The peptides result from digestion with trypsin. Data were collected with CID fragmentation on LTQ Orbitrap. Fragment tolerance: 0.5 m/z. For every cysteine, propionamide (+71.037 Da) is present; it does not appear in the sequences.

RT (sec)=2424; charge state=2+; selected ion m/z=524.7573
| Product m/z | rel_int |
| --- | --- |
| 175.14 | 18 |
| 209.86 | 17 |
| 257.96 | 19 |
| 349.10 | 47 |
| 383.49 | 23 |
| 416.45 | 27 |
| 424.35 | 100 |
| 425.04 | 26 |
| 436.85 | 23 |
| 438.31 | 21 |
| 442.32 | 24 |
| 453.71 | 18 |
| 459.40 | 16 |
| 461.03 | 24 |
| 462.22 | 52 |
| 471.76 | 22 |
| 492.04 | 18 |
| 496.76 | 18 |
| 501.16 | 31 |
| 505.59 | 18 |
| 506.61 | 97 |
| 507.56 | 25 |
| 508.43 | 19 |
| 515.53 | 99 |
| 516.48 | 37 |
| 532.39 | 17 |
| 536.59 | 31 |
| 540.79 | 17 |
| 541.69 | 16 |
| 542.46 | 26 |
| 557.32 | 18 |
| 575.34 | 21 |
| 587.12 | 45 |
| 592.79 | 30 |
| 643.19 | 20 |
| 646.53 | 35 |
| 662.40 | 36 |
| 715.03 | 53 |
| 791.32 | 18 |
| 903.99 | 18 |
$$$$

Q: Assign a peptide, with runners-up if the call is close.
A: AGEESLLCR, 99%

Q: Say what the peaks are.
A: 175.14 = y(1), 257.96 = b(3), 349.10 = y(2), 462.22 = y(3), 515.53 = parent-18^2, 557.32 = y(4)-18, 575.34 = y(4), 587.12 = b(6), 662.40 = y(5), 791.32 = y(6)